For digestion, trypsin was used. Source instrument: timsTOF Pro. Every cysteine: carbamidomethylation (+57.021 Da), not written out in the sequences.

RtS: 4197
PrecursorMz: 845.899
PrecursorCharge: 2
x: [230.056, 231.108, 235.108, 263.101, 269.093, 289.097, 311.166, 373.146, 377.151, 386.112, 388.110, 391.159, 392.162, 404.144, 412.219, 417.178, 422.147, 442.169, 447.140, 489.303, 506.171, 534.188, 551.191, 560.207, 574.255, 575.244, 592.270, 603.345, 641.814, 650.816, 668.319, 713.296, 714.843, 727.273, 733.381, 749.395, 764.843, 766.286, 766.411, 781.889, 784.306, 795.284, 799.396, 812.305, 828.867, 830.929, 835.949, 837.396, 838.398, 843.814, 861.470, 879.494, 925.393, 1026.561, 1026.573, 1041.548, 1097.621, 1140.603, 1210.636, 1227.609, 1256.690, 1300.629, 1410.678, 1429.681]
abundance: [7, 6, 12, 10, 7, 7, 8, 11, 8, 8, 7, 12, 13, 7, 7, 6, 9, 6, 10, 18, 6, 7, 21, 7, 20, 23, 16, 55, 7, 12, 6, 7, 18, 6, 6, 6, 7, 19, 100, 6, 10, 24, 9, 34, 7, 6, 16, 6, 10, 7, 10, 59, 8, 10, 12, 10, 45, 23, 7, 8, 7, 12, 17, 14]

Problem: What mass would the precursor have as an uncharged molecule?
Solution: The neutral mass is 1689.783 Da, from (m/z − 1.00728) × 2.

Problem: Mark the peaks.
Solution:
| m/z | ion |
|---|---|
| 489.303 | y4 |
| 603.345 | y5 |
| 766.411 | y6 |
| 879.494 | y7 |
| 1026.561 | y8 |
| 1140.603 | y9 |
| 1300.629 | y10 |
| 650.816 | y10++ |
| 714.843 | y11++ |
| 263.101 | b2 |
| 391.159 | b3 |
| 551.191 | b4 |
| 812.305 | b6 |
| 925.393 | b7 |
| 749.395 | y6-NH3 |
| 861.470 | y7-H2O |
| 641.814 | y10-H2O++ |
| 1410.678 | y11-H2O |
| 373.146 | b3-H2O |
| 795.284 | b6-NH3 |
| 235.108 | a2 |
| 784.306 | a6 |
| 837.396 | parent-NH3++ |
| 289.097 | internal QC |
| 422.147 | internal CNF |

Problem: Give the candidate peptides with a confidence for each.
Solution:
1. DFQCNFIYNTIQK (99%)

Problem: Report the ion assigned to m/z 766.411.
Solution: What appears at m/z 766.411 is y6, namely the last 6 residues (YNTIQK), charge 1+.

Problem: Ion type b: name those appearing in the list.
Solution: b2, b3, b4, b6 and b7.